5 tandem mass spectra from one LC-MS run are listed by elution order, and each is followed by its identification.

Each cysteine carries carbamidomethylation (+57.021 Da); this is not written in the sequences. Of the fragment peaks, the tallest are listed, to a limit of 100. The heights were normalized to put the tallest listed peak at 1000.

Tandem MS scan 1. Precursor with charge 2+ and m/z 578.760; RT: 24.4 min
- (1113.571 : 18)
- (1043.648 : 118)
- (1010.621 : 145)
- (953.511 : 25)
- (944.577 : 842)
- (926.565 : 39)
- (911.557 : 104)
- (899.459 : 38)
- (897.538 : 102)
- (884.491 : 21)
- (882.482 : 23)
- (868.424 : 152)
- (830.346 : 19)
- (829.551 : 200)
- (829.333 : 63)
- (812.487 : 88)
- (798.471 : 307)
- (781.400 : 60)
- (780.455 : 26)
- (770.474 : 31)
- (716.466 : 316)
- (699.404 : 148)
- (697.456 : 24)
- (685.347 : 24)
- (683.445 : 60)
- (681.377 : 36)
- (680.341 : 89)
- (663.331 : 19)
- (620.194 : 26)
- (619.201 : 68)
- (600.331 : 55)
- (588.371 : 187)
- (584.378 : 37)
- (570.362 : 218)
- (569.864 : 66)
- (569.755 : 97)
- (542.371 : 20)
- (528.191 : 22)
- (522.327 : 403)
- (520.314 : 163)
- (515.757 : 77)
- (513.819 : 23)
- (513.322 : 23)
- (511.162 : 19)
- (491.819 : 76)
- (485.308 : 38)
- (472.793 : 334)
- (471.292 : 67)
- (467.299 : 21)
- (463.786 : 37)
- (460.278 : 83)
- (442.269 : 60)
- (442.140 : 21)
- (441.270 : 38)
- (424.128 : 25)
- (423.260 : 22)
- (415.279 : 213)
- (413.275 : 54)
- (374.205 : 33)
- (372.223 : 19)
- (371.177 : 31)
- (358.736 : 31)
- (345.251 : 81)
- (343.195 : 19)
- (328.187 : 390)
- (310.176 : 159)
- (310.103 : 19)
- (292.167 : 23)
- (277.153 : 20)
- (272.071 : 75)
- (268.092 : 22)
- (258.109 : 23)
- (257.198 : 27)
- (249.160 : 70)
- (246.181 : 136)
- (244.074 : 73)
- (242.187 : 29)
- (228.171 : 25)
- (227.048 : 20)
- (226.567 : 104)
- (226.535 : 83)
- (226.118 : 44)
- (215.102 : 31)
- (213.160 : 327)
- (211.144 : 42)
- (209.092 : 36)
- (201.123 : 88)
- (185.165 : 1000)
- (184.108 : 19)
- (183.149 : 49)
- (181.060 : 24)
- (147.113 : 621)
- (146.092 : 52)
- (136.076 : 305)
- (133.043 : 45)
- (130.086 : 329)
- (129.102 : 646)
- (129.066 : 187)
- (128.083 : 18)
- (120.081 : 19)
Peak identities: y(1)-H2O (129.10), y(1)-NH3 (130.09), Imm-C(cam) (133.04), Imm-Y (136.08), y(1) (147.11), b(2)-NH3 (272.07), y(2)-H2O (292.17), y(2) (310.18), y(3) (423.26), y(4) (520.31), precursor-H2O++ (569.76), b(5)-H2O (619.20), y(5) (680.34), b(7)-H2O (829.33), y(7) (868.42)
Peptide matches:
1. QCSTCPLYK [0.99]
PTMs: only the fixed ones
Explained intensity: 26%
Backbone bonds with an ion: 6 of 8
From protein: Fe-S oxidoreductase (Ferpe_1198, H9UCP3)
Residues: 280-288
Species: Fervidobacterium pennivorans
Probable co-eluting peptide: IVDIKKDVVK, 2+, precursor 578.87. Ions: b(2) (213.16), y(2) (246.18), b(3) (328.19), y(3) (345.25), b(4) (441.27), y(4) (460.28), y(5) (588.37), b(6) (697.46), y(6) (716.47), b(7) (812.49), y(7) (829.55), b(8) (911.56), y(8) (944.58), b(9) (1010.62), y(9) (1043.65)

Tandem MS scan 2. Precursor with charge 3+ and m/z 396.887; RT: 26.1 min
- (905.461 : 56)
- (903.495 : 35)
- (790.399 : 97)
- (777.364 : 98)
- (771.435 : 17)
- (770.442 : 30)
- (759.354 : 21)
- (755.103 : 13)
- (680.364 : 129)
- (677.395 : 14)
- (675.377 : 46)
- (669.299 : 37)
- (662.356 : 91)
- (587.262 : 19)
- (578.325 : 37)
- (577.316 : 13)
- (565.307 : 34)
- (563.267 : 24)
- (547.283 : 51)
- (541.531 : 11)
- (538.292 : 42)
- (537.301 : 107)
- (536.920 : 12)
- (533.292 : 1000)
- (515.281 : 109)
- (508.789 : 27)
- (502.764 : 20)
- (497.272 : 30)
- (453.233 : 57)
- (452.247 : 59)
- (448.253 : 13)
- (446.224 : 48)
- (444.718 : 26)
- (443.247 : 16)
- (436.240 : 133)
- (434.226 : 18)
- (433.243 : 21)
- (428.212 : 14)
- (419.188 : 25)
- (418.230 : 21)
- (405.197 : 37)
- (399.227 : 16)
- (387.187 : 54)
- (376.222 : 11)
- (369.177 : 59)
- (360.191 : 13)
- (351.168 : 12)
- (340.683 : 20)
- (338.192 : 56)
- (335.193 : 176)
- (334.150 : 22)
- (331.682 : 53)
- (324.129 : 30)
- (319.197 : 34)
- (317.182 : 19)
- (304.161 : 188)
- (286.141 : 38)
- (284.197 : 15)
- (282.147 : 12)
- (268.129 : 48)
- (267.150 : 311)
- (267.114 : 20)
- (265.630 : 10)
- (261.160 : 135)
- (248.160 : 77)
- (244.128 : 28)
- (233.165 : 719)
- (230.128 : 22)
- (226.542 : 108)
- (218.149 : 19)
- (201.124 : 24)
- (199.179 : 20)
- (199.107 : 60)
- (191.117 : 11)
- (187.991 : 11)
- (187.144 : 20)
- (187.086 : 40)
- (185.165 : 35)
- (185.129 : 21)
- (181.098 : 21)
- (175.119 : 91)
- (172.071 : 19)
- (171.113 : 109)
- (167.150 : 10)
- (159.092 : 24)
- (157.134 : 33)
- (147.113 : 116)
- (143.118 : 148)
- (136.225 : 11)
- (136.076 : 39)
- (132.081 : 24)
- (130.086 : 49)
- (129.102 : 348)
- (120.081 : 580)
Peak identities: y(1)-H2O (129.10), y(1)-NH3 (130.09), y(1) (147.11), a(2) (157.13), b(2) (185.13), y(2)-NH3 (201.12), y(2) (218.15), b(3) (284.20), y(3) (319.20), y(4) (434.23), y(8)-NH3++ (444.72), y(8)++ (453.23), y(9)++ (502.76), y(10)++ (538.29), y(5) (563.27), y(7)-H2O (759.35), y(7) (777.36), y(8) (905.46)
Peptide matches:
1. IAVKDVEDTAK [0.90]
PTMs: none
Explained intensity: 15%
Backbone bonds with an ion: 9 of 10
From protein: Peptidase family protein (Ferpe_1345, H9UD29)
Residues: 321-331
Species: Fervidobacterium pennivorans

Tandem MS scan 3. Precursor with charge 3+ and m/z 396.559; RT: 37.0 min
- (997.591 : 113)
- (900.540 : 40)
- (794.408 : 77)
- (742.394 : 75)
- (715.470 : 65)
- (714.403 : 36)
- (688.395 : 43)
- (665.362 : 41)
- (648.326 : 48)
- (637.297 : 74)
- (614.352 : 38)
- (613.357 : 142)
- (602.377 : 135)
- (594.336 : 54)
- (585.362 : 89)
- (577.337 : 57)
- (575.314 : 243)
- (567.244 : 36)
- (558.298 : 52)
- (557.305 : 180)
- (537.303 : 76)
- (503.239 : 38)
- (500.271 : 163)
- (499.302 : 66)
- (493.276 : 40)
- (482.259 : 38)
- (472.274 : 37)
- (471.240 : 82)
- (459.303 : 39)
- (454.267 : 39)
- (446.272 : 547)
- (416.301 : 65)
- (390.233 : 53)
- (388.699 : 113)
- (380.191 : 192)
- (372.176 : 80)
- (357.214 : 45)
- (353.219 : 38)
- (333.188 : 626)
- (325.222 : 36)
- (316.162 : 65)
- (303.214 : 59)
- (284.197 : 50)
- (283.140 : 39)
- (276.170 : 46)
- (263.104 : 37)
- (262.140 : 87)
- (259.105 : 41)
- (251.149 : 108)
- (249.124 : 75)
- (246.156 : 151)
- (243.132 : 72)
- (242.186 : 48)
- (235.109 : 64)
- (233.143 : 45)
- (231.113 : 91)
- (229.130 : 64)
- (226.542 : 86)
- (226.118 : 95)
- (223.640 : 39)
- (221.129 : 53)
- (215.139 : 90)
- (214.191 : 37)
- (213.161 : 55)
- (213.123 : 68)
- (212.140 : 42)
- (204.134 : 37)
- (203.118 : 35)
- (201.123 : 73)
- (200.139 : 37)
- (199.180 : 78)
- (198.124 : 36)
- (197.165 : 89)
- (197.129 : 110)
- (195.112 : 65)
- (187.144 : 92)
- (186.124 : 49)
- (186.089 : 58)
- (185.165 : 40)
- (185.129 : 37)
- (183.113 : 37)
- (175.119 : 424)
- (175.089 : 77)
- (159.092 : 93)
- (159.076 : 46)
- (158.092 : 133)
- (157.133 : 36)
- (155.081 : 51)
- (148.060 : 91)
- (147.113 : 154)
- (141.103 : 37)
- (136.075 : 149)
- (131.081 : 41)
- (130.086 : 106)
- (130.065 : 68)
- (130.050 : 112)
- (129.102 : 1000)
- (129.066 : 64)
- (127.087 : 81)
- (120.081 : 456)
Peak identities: y(1)-NH3 (158.09), y(1) (175.12), a(2) (214.19), y(4)++ (223.64), y(2)-NH3 (229.13), b(2) (242.19), y(2) (246.16), y(3)-NH3 (316.16), y(3) (333.19), b(3)-H2O (353.22), int IEE (372.18), y(4) (446.27), a(4) (472.27), b(4)-H2O (482.26), b(4) (500.27), y(5)-H2O (557.31), y(5) (575.31), a(5) (585.36), precursor++ (594.34), b(5) (613.36), y(6) (688.40), a(6) (714.40), b(6) (742.39)
Peptide matches:
1. KIEELELSAR [0.99]
PTMs: none
Explained intensity: 34%
Backbone bonds with an ion: 7 of 9
From protein: DNA-directed RNA polymerase subunit alpha (rpoA, H9UD69)
Residues: 264-273
Species: Fervidobacterium pennivorans

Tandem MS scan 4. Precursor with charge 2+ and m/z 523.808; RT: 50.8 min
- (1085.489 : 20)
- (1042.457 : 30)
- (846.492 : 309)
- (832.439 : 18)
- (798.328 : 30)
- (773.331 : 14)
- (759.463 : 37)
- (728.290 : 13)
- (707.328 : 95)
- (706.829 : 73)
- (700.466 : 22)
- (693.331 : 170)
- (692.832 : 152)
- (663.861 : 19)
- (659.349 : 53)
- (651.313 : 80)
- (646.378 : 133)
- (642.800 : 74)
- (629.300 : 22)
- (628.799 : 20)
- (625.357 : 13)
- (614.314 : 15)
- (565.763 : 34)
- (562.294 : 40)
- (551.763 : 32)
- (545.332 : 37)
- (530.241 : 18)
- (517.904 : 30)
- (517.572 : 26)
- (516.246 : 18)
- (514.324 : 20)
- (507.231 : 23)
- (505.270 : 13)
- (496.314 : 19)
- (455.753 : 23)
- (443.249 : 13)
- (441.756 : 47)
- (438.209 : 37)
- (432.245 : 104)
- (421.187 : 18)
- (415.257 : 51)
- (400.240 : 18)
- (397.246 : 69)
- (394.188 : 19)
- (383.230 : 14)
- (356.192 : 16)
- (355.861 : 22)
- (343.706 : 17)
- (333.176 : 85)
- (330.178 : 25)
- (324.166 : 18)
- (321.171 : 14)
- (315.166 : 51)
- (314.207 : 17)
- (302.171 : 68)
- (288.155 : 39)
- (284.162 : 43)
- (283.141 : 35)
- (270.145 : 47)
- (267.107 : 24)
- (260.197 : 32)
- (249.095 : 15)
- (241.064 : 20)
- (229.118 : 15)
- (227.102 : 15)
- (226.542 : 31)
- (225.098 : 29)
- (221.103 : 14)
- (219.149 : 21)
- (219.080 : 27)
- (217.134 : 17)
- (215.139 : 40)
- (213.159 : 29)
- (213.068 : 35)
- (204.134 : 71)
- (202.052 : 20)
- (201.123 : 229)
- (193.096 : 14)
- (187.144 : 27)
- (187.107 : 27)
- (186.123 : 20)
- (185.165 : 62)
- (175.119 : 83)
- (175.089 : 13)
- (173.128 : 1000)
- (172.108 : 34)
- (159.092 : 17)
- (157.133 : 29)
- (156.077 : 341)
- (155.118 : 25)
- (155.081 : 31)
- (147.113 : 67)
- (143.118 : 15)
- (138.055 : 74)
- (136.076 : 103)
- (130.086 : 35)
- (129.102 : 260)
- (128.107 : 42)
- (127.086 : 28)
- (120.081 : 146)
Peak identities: y(1)-H2O (129.10), y(1)-NH3 (130.09), y(1) (147.11), a(2) (173.13), y(2)-H2O (186.12), y(2)-NH3 (187.11), b(2) (201.12), y(2) (204.13), b(3)-H2O (270.15), int SIT-H2O (284.16), b(3) (288.16), int SIT (302.17), int TIV (314.21), y(3)-H2O (315.17), y(3) (333.18), b(4)-H2O (383.23), int SITI (415.26), y(4) (432.25), int TIVE (443.25), y(5) (545.33), y(6) (646.38), y(7) (759.46), y(8) (846.49)
Peptide matches:
1. TVSITIVEGK [0.99]
PTMs: none
Explained intensity: 47%
Backbone bonds with an ion: 8 of 9
From protein: Pseudouridine synthase family protein (Ferpe_0337, H9UAD5)
Residues: 185-194
Species: Fervidobacterium pennivorans

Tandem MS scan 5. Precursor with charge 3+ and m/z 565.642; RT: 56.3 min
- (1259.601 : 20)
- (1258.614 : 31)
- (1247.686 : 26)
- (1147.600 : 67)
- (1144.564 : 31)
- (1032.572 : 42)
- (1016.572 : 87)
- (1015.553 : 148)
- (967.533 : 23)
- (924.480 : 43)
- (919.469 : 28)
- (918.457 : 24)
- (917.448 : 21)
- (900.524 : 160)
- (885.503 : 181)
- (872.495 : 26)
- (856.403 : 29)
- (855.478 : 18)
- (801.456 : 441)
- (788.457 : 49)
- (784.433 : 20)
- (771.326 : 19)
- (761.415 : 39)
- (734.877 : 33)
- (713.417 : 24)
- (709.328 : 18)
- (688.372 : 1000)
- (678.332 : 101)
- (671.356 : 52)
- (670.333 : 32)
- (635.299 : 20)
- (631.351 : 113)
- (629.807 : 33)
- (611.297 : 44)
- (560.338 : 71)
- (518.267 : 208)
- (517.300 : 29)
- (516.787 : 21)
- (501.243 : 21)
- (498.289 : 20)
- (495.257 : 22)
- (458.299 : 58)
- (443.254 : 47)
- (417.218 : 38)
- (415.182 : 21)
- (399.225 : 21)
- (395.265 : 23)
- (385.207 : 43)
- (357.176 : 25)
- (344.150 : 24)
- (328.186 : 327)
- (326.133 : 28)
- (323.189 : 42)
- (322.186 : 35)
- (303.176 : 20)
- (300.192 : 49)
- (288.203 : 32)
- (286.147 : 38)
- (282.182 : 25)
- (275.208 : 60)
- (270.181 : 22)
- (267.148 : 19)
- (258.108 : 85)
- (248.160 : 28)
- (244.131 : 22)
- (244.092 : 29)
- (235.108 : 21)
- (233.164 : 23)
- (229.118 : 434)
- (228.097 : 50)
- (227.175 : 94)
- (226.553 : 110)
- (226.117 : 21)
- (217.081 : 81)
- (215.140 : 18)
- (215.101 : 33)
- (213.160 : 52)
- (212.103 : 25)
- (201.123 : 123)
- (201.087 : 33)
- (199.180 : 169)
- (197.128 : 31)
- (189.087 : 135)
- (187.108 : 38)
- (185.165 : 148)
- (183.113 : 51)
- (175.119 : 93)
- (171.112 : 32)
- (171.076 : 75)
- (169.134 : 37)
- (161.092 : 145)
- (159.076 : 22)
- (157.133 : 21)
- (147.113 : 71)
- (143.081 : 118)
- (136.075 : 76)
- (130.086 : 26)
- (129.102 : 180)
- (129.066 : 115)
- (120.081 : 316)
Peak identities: Imm-Y (136.08), y(1) (175.12), a(2) (199.18), b(2) (227.18), y(2) (288.20), y(10)++ (629.81), y(11)++ (678.33), y(12)++ (734.88), y(6) (761.42), y(7) (924.48), y(9) (1144.56), y(10) (1258.61)
Peptide matches:
1. IILPNGYYTKDEIR [0.90]
PTMs: none
Explained intensity: 10%
Backbone bonds with an ion: 8 of 13
From protein: tRNA-specific 2-thiouridylase MnmA (mnmA, H9UEZ9)
Residues: 171-184
Species: Fervidobacterium pennivorans
Probable co-eluting peptide: IDVIGITNQR, 2+, precursor 564.82. Ions: b(2) (229.12), y(2) (303.18), b(3) (328.19), y(3) (417.22), b(5) (498.29), y(4) (518.27), y(5) (631.35), y(6) (688.37), y(7) (801.46), y(8) (900.52), y(9) (1015.55)

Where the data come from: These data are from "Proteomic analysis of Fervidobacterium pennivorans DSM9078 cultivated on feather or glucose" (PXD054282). Sample: Fervidobacterium pennivorans DSM 9078. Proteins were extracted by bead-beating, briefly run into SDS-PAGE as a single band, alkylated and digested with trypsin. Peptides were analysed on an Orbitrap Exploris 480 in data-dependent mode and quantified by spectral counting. Proteolysis was carried out with trypsin. These spectra were measured on Orbitrap Exploris 480.